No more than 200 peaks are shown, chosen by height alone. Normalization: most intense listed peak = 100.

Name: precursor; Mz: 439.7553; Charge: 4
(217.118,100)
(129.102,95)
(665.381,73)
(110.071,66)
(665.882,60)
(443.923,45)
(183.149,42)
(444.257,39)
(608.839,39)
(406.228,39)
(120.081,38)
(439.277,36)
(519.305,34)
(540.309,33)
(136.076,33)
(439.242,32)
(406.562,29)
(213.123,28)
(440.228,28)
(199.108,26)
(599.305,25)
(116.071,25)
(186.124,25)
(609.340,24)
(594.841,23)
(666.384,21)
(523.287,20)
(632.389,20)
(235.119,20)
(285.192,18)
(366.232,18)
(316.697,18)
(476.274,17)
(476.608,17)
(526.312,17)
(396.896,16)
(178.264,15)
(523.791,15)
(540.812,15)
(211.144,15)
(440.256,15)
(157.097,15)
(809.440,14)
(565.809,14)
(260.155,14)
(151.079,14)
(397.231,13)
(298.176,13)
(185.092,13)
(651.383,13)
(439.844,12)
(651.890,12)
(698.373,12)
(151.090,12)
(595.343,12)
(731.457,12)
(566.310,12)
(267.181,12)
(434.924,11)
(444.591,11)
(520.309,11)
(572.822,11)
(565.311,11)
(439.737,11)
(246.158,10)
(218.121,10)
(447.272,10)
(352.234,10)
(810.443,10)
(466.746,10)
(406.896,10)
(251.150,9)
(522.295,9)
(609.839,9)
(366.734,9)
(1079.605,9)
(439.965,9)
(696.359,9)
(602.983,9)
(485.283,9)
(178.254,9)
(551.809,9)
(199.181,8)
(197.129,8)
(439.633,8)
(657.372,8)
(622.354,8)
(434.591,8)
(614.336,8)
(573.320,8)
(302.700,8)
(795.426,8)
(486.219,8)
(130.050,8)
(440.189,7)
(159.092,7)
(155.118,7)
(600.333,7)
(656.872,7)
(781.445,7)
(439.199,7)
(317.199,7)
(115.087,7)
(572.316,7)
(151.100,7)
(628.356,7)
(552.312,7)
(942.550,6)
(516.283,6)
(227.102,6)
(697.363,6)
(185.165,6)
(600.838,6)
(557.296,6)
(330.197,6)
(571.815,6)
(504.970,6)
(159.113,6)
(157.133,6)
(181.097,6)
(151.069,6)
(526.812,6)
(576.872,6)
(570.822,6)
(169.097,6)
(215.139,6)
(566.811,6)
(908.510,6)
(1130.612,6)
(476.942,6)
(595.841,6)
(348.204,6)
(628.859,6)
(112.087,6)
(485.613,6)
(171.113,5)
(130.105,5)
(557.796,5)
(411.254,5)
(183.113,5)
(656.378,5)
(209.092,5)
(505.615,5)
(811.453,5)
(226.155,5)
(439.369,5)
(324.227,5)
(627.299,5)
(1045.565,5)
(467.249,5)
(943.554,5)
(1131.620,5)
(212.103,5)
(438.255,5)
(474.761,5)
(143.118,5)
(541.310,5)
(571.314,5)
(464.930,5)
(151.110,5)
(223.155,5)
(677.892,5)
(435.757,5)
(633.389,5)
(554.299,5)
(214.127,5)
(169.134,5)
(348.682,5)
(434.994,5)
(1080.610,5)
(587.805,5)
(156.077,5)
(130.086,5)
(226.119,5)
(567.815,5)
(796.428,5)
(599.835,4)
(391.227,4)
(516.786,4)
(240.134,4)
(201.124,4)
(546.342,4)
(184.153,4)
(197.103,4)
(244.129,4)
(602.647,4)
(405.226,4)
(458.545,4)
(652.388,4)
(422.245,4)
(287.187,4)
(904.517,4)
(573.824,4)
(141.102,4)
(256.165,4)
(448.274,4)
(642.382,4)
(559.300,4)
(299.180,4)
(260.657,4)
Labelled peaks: 217.12 y2 | 665.38 b12^2+ | 110.07 imm. H | 665.88 b12^2+ M+1 | 443.92 b12^3+ | 183.15 internal LP-CO | 444.26 b12^3+ M+1 | 608.84 b11^2+ | 406.23 b11^3+ | 519.31 b5 | 540.31 b10^2+ | 406.56 b11^3+ M+1 | 199.11 y2-H2O | 599.31 internal PNHHL | 186.12 b2 | 609.34 b11^2+ M+1 | 666.38 b12^2+ M+2 | 632.39 b6 | 235.12 internal PH | 285.19 b3 | 366.23 b7^2+ | 316.70 b6^2+ | 476.27 b13^3+ | 476.61 b13^3+ M+1 | 540.81 b10^2+ M+1 | 211.14 internal LP | 260.16 b5^2+ | 731.46 b7 | 267.18 b3-H2O | 444.59 b12^3+ M+2 | 520.31 b5 M+1 | 218.12 y2 M+1 | 447.27 internal VPHI | 406.90 b11^3+ M+2 | 251.15 b5-H2O^2+ | 609.84 b11^2+ M+2 | 366.73 b7^2+ M+1 | 1079.61 b10 | 696.36 internal PNHHLP | 197.13 internal VP | 657.37 b12-NH3^2+ M+1 | 486.22 internal PNHH | 656.87 b12-NH3^2+ | 317.20 b6^2+ M+1 | 942.55 b9 | 697.36 internal PNHHLP M+1 | 169.10 b2-NH3 | 476.94 b13^3+ M+2 | 348.20 internal PHI | 183.11 b4-NH3^2+ | 656.38 b12-H2O^2+ | 324.23 internal LPL | 943.55 b9 M+1 | 212.10 internal PN | 541.31 b10^2+ M+2 | 633.39 b6 M+1 | 554.30 y10-NH3^2+ | 169.13 internal VP-CO | 1080.61 b10 M+1 | 599.84 b11-H2O^2+ | 184.15 internal LP-CO M+1 | 448.27 internal VPHI M+1 | 260.66 b5^2+ M+1
Call: GKVPHIVPNHHLPLPT
Estimated probability: 0.99
Elemental formula: C82H130N24O19 | Theoretical neutral mass: 1754.9944 Da | Matched intensity: 47% | Backbone bonds with an ion: 11 of 15 | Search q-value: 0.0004 | Residues the ladder does not order: G1-K2, P4-H5, P8-N9, P15-T16

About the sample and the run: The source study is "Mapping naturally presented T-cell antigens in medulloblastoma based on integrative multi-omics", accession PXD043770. Sample: Homo sapiens. Sample details: material: brain tumor tissue; clinical group: medulloblastoma; extract: HLA class II immunoprecipitation (Tü39 and L243). Protease digestion: not performed. Acquisition details: instrument Orbitrap Fusion Lumos, fragmentation HCD.